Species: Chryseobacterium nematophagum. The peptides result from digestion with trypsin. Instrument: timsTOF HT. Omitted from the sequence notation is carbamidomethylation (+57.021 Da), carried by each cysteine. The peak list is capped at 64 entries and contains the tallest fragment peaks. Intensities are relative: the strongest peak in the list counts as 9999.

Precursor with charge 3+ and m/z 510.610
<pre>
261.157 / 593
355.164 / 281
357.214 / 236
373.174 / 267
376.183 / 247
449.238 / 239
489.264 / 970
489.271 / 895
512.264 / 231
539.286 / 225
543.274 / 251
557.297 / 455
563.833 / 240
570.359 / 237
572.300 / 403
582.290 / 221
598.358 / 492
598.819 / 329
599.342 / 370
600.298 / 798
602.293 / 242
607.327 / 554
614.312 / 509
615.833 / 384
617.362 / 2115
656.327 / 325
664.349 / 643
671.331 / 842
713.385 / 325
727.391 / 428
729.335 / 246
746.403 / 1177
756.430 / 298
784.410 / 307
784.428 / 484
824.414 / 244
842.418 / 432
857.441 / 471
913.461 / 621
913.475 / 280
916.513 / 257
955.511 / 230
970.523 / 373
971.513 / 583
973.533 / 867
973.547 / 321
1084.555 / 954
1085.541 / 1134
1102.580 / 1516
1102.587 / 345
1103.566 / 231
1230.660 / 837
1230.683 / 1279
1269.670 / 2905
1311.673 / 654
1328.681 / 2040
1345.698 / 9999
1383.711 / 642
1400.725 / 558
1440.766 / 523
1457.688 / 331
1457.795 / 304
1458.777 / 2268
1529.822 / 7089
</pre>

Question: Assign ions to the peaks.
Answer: y2 +NK (261.16), y3 +D (376.18), y4 +L (489.26), y5 +K (617.36), y6 +E (746.40), y8 +GL (916.51), y9 +G (973.53), y10 +E (1102.58), y11 +K (1230.66), y11++ (615.83), y12 +D (1345.70), y12+++ (449.24), y13 +I (1458.78), b5 (557.30), b6 +G (614.31), b7 +G (671.33), b8 +L (784.43), b9 +E (913.46), b12 +KLD (1269.67), b13 +N (1383.71), y5-H2O (599.34), y9-H2O (955.51), y10-H2O (1084.56), y10-NH3 (1085.54), y10-NH3++ (543.27), y11-NH3++ (607.33), y12-NH3 (1328.68), y12-H2O++ (664.35), y13-H2O (1440.77), b5-H2O (539.29), a8 (756.43), p (1529.82), int. DKE-H2O (355.16), int. IDK (357.21), int. DKE (373.17)

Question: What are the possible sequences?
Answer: AIDKEGGLEKLDNK
Confidence in the match: 99%
Runners-up: none